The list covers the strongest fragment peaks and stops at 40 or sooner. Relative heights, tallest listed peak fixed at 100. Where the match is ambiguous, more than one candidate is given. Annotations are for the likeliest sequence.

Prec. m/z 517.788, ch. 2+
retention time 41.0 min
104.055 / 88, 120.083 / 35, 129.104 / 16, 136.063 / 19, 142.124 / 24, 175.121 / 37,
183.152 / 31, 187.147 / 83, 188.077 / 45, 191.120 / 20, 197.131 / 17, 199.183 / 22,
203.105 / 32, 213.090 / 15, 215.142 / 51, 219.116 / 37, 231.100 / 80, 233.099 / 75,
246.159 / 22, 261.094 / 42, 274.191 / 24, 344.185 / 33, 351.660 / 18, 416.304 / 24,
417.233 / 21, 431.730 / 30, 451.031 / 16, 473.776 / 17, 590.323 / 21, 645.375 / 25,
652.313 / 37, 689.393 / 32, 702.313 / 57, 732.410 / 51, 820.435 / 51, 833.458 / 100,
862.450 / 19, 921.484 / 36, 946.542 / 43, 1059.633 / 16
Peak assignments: 104.06 imm. M | 129.10 y1-H2O | 187.15 a2 | 197.13 b2-H2O | 215.14 b2 | 590.32 y5 | 689.39 y6 | 820.44 y7 | 921.48 y8
Rank 1: ITMVDSLQK
How sure: very strong
Share of listed intensity explained: 27%
Cleavages seen: 4 of 8
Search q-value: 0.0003
Stretches of unproven order: D5-K9
Further peaks fit a co-eluting peptide: METELLTSNDIKR/3 at m/z 517.28, with 175.12 y1 | 261.09 b2 | 416.30 y3 | 645.38 y5 | 732.41 y6 | 833.46 y7 | 946.54 y8 | 1059.63 y9

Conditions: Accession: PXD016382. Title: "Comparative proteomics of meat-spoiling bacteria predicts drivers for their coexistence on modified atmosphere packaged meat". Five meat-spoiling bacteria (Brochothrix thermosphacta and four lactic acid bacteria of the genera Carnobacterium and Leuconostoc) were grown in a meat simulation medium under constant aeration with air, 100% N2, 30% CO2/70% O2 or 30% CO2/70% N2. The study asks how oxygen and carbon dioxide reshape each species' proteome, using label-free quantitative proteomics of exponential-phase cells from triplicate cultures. Sample details: material: bacterial cells; medium: meat simulation medium; time: exponential growth phase. Digested with trypsin. The measurements used Q Exactive HF-X as the mass spectrometer and HCD for fragmentation.